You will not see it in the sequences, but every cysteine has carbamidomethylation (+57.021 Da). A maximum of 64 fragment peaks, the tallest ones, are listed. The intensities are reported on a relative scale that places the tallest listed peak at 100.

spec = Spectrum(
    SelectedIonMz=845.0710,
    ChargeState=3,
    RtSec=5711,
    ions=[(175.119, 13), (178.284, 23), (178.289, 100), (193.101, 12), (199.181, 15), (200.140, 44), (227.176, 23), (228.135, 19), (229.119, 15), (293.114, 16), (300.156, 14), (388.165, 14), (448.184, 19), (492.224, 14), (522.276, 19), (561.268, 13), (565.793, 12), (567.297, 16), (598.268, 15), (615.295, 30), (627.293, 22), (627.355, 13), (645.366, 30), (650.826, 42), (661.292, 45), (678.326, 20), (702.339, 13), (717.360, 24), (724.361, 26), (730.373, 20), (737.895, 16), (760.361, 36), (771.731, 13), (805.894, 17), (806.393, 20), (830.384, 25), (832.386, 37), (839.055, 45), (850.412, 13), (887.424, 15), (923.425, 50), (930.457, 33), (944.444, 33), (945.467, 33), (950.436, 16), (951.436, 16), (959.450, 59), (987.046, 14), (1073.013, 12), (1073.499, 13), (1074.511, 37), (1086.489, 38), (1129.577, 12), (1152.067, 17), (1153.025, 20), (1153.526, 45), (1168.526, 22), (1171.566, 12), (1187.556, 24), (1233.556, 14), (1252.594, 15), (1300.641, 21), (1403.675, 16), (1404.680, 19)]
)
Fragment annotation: 175.119 y1, 661.292 y6, 760.361 y7, 923.425 y8, 930.457 b8, 1086.489 y9, 1233.556 y10, 1300.641 b12
Interpretation: QLLCQGMVLADAFYYVGENGER
Estimated probability: 90%
Formula: C111H169N29O35S2 | Theoretical neutral mass: 2532.1777 Da | Cleavages seen: 7 of 21 | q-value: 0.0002 | Taxon: Escherichia coli | Neutral mass: 2532.191 Da

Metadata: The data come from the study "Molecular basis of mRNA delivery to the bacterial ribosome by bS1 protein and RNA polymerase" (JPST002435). The biological source of the sample is Escherichia coli. Sample details: fraction: peptide SEC fraction 8. The digest was prepared with trypsin. Fragmentation: HCD; instrument: Orbitrap Fusion Lumos.